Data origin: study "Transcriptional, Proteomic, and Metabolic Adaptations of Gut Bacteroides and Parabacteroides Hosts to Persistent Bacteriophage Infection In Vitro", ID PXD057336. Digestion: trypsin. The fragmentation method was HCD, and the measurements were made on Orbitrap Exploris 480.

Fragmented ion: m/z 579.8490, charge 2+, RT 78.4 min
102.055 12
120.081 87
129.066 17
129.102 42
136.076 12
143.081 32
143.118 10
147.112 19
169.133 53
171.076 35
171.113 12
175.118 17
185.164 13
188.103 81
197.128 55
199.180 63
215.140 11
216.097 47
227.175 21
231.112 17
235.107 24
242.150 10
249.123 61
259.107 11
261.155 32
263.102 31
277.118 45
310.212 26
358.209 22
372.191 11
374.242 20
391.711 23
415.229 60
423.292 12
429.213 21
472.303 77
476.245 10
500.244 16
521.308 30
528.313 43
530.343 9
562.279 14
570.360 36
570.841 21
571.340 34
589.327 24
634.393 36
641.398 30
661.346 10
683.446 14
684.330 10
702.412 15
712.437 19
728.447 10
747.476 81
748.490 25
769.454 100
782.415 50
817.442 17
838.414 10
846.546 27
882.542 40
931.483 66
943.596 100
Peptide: NTPVIIFINK
Estimated confidence: near certain
Molecular formula: C55H91N13O14
Calculated mass: 1157.6808 Da
Cleavages seen: 8 of 9
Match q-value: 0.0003
From protein: Peptide chain release factor 3 (prfC, A0A139LU83)
Position in protein: 131-140
Species: Bacteroides intestinalis
Observed mass: 1157.683 Da
Residues the ladder does not order: N1-T2
Fragment matches:
immonium F: 120.081
y1-H2O+: 129.102
y1+: 147.112
a2+: 188.103
b2+: 216.097
y2+: 261.155
int PVI: 310.212
y3+: 374.242
y8++: 472.303
y4+: 521.308
precursor-H2O++: 570.841
precursor-NH3++: 571.340
y5+: 634.393
int PVIIFI: 683.446
y6+: 747.476
y7+: 846.546
y8+: 943.596
Likely co-fragmented peptide: EFIGAIIGPGGK [z=2] - b2+ 277.118, y4+ 358.209, y5+ 415.229, y6+ 528.313, y7+ 641.398, y8+ 712.437, y9+ 769.454, y10+ 882.542